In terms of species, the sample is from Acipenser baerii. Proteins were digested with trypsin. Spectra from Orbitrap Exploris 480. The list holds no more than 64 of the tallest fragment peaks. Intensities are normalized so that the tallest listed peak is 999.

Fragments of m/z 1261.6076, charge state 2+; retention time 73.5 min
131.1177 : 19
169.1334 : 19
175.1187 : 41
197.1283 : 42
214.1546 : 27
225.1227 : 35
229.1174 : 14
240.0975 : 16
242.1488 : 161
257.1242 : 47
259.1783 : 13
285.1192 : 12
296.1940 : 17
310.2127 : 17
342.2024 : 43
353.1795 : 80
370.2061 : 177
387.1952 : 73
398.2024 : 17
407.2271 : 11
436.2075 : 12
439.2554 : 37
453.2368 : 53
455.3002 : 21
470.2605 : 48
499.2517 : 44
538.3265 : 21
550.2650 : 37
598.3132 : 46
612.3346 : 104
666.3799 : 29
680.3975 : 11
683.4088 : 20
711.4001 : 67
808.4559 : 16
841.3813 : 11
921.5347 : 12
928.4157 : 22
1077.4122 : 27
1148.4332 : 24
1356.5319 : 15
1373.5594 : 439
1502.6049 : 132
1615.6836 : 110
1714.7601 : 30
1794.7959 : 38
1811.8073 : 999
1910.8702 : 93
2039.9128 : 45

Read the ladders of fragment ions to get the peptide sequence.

Precursor (2+) at m/z 1261.6076: neutral mass 2521.201 Da.

y series | from C-terminus | start H2O + H+ (19.018):
y1 175.1187: +156.1009 = R
y3 387.1952: +212.0765 = possibly D + P (order not shown)
y4 550.2650: +163.0698 = Y
y6 841.3813: +291.1163 = possibly Q + Y (order not shown)
y7 928.4157: +87.0344 = S
y8 1077.4122: +148.9965 = C(+45.99)
y9 1148.4332: +71.0210 = A
y11 1373.5594: +225.1262 = possibly P + Q (order not shown)
y12 1502.6049: +129.0455 = E
y13 1615.6836: +113.0787 = L/I
y14 1714.7601: +99.0765 = V
y15 1811.8073: +97.0472 = P
y16 1910.8702: +99.0629 = V
y17 2039.9128: +129.0426 = E
Last y ion to whole peptide (MH+): 482.30 = a stretch that the mass alone does not identify

b ions: N-terminus first, starting mass one proton (1.007):
b2 242.1488: +241.1415 = possibly L/I + Q (order not shown)
b3 370.2061: +128.0573 = Q
b5 612.3346: +242.1285 = possibly E + L/I, or K + N (order not shown)
b6 711.4001: +99.0655 = V
b7 808.4559: +97.0558 = P

The complement of y 2039.9128 lies 113.10 from b 370.2061: L/I

Reading, N- to C-terminus: [241.1415 Da]QLEVPVLE[225.1262 Da]AC[Methylthio]S[291.1163 Da]Y[212.0765 Da]R (unresolved stretches are given as masses). Mass does not tell L from I, so L stands for either.

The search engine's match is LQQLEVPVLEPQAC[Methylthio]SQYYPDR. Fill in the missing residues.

241.1415: LQ, 241.143 by calculation
225.1262: PQ, 225.111 by calculation
291.1163: QY, 291.122 by calculation
212.0765: PD, 212.080 by calculation
Whole peptide: calculated 2521.198 Da, measured 2521.201.

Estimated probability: 0.99
Ions assigned: {"internal-VP-CO": 169.13, "y1": 175.12, "internal-VP": 197.13, "a2": 214.15, "b2-NH3": 225.12, "internal-EV": 229.12, "b2": 242.15, "internal-QQ": 257.12, "internal-VPV": 296.19, "internal-PVL": 310.21, "internal-LEV": 342.20, "b3-NH3": 353.18, "b3": 370.21, "y3": 387.20, "internal-LEVP": 439.26, "internal-QLEV": 470.26, "internal-QQLE": 499.25, "y4": 550.27, "b5": 612.33, "a6": 683.41, "b6": 711.40, "b7": 808.46, "y6": 841.38, "y7": 928.42, "y8": 1077.41, "y9": 1148.43, "y11-NH3": 1356.53, "y11": 1373.56, "y12": 1502.60, "y13": 1615.68, "y14": 1714.76, "y15-NH3": 1794.80, "y15": 1811.81, "y16": 1910.87, "y17": 2039.91}